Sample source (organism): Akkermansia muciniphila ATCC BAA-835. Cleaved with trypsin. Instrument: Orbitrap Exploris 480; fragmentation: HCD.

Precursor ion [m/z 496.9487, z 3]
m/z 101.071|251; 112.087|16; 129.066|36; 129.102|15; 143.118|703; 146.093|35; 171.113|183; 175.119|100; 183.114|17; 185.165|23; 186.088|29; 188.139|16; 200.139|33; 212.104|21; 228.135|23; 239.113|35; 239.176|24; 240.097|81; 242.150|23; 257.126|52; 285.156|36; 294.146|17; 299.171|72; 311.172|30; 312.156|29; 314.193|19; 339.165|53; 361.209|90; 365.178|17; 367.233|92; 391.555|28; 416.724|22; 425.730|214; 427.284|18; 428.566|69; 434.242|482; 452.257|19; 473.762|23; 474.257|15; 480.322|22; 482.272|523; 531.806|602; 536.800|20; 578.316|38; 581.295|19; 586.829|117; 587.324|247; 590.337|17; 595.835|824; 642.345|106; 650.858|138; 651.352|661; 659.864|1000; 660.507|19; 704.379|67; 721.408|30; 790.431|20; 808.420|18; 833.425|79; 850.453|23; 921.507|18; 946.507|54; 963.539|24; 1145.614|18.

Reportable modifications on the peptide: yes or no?
None.

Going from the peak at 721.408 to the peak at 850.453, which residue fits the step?
The separation is 129.045, consistent with glutamate (E) at residue mass 129.043.

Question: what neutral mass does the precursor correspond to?
Multiplying (m/z − 1.00728) by 3 gives a neutral mass of 1487.824 Da.

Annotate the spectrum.
101.07 immonium Q, 112.09 immonium R-NH3, 143.12 a2, 171.11 b2, 175.12 y1, 200.14 internal QV-CO, 228.14 internal QV, 242.15 internal LQ, 257.13 internal QQ, 299.17 b3, 314.19 y2-NH3, 361.21 y5^2, 416.72 y6-H2O^2, 425.73 y6^2, 473.76 y7-NH3^2, 482.27 y7^2, 531.81 y8^2, 586.83 y9-H2O^2, 587.32 y9-NH3^2, 590.34 y4-NH3, 595.84 y9^2, 650.86 y10-H2O^2, 651.35 y10-NH3^2, 659.86 y10^2, 704.38 y5-NH3, 721.41 y5, 833.43 y6-NH3, 850.45 y6, 946.51 y7-NH3, 963.54 y7

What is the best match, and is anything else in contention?
GLQQVIENYLRR 0.99

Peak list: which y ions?
y1, y5, y6, y7, y8, y9 and y10.

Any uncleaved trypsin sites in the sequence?
1 (after R11).

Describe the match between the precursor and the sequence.
Computed m/z 496.9476, giving +2.3 ppm error.